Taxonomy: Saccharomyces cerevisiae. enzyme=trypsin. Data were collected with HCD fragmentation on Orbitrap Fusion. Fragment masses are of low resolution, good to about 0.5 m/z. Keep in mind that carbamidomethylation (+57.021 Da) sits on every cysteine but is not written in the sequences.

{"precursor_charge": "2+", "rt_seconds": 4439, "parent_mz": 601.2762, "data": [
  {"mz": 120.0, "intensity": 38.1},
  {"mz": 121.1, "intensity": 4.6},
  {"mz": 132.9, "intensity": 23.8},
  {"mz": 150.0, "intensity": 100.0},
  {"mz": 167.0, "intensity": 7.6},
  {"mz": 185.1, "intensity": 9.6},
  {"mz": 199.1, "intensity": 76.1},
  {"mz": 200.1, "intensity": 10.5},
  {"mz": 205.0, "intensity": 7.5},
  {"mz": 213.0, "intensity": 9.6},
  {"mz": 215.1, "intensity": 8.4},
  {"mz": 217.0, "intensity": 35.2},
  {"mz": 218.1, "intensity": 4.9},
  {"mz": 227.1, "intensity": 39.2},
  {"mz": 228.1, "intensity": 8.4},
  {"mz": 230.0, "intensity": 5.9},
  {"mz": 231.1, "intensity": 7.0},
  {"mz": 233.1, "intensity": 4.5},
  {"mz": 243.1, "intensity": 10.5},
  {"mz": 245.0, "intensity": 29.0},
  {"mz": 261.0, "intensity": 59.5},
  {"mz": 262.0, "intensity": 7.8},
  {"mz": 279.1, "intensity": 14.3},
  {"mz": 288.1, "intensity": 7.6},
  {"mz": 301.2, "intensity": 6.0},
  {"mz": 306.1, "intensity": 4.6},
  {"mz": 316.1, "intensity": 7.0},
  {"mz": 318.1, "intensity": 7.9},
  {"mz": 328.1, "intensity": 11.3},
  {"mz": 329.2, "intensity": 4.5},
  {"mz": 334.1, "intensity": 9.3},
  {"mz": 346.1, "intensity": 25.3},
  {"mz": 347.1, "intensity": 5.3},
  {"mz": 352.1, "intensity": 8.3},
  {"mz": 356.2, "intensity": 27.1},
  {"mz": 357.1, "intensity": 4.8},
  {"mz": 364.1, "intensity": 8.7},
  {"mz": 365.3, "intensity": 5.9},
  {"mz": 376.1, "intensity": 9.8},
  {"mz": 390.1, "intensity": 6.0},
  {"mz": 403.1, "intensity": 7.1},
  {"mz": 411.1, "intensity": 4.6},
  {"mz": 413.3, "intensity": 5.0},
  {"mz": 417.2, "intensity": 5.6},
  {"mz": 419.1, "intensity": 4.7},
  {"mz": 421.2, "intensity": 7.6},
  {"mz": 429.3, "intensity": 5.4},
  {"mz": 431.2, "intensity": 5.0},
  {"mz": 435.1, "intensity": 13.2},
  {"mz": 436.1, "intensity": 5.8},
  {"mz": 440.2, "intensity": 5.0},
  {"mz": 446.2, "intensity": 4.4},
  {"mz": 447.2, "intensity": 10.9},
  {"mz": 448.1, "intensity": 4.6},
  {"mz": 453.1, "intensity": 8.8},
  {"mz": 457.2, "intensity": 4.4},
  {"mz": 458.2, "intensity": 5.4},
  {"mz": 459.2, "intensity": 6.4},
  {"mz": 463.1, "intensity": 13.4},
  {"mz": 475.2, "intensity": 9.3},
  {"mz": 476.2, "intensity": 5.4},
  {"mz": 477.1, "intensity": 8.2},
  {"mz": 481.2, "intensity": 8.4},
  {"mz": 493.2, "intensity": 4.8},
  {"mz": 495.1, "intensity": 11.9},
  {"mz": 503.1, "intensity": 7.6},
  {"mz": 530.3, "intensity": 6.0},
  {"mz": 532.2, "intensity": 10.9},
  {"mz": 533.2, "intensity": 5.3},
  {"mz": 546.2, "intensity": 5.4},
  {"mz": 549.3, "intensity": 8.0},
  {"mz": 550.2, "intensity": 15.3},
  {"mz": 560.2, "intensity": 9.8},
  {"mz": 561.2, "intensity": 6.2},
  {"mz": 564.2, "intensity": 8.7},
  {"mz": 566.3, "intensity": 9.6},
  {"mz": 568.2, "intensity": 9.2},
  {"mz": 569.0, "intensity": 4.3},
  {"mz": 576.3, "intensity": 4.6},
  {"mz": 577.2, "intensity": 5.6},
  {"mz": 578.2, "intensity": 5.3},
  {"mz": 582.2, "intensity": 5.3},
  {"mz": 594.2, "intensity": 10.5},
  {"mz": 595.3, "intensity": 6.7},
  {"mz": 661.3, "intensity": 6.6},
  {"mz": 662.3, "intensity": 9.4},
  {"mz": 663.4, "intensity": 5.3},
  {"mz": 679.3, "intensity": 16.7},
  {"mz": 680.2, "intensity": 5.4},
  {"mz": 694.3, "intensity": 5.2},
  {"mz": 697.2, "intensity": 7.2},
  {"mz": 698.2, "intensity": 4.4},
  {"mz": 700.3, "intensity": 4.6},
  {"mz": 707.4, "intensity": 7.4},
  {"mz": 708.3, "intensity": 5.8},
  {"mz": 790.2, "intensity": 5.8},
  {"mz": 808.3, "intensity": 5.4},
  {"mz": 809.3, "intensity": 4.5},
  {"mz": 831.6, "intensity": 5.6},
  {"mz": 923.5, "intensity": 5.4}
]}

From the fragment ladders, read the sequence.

The neutral mass calculated from the precursor m/z 601.2762 and charge 2+ is 1200.538 Da.

y series, read from the C-terminus, beginning at water plus a proton (19.018):
y1 150.0: +131.0 = M
y2 279.1: +129.1 = E
y4 495.1: +216.0 = a gap that could be D + T, or E + S
From the last y ion to the whole peptide (MH+): 706.4 = unidentified residues

b ladder (N-terminus first), start = proton (1.007):
b2 227.1: +226.1 = a gap that could be E + P, or L/I + L/I
b3 356.2: +129.1 = E
b5 560.2: +204.0 = a gap that could be F + G, or G + M(+15.99)
b6 707.4: +147.2 = F
b7 808.3: +100.9 = T
b8 923.5: +115.2 = D
What remains between the final b ion and the whole peptide (MH+, less water)? 260.0 = a gap that could be E + M, or F + L/I, or L/I + M(+15.99), or P + Y

Putting the steps together: <226.1>E<204.0>FTDEM. This is not a full sequence.

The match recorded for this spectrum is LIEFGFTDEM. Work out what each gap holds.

- LI: calculated 226.168, observed 226.1
- FG: calculated 204.090, observed 204.0
Peptide mass: 1200.537 Da (calculated).

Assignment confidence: high
Assignments:
150.0,y1
199.1,a2
261.0,y2-H2O
227.1,b2
120.0,imm. F
356.2,b3
279.1,y2
495.1,y4
328.1,a3
560.2,b5
376.1,y3-H2O
475.2,a4
477.1,y4-H2O
707.4,b6
808.3,b7
923.5,b8
357.1,b3 13C